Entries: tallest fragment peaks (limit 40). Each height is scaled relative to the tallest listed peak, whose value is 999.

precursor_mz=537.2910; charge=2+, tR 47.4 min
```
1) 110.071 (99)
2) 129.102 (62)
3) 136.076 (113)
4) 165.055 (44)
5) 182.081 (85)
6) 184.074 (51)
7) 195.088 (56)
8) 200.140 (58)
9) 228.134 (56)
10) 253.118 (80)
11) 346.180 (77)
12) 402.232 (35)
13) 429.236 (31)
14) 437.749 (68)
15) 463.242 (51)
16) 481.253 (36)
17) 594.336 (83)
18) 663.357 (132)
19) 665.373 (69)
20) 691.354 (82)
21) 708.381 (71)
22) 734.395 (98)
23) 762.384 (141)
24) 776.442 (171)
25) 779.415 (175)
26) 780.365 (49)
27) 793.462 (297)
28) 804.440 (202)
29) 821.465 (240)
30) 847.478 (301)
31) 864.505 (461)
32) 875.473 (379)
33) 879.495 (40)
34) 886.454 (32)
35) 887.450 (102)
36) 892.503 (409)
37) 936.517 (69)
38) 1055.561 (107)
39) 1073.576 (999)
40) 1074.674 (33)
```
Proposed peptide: HGSKALNLAY
P(correct): 0.99
Formula: C48H76N14O14
Calculated mass: 1072.5665 Da
Error: +0.8 ppm
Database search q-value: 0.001
Taxon: Homo sapiens
Order taken from the database: S3-A5
Annotation:
```
1) 110.071 (99) [H immonium]
2) 129.102 (62) [n/a]
3) 136.076 (113) [Y immonium]
4) 165.055 (44) [n/a]
5) 182.081 (85) [y1]
6) 184.074 (51) [n/a]
7) 195.088 (56) [b2]
8) 200.140 (58) [n/a]
9) 228.134 (56) [n/a]
10) 253.118 (80) [y2]
11) 346.180 (77) [b7-NH3++]
12) 402.232 (35) [b8-H2O++]
13) 429.236 (31) [n/a]
14) 437.749 (68) [b9-H2O++]
15) 463.242 (51) [b5-H2O]
16) 481.253 (36) [b5]
17) 594.336 (83) [b6]
18) 663.357 (132) [n/a]
19) 665.373 (69) [n/a]
20) 691.354 (82) [b7-NH3]
21) 708.381 (71) [b7]
22) 734.395 (98) [n/a]
23) 762.384 (141) [n/a]
24) 776.442 (171) [n/a]
25) 779.415 (175) [n/a]
26) 780.365 (49) [n/a]
27) 793.462 (297) [n/a]
28) 804.440 (202) [b8-NH3]
29) 821.465 (240) [b8]
30) 847.478 (301) [n/a]
31) 864.505 (461) [a9]
32) 875.473 (379) [b9-NH3]
33) 879.495 (40) [y8]
34) 886.454 (32) [n/a]
35) 887.450 (102) [n/a]
36) 892.503 (409) [b9]
37) 936.517 (69) [y9]
38) 1055.561 (107) [n/a]
39) 1073.576 (999) [precursor]
40) 1074.674 (33) [n/a]
```

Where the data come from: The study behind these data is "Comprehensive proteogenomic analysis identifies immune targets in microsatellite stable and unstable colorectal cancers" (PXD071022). Taxonomy: Homo sapiens. Sample details: material: primary tumor tissue (colon); clinical group: colorectal adenocarcinoma; extract: HLA class I peptides (W6/32 immunoprecipitation). Prep note: protease digestion skipped. Acquisition was done on Orbitrap Ascend.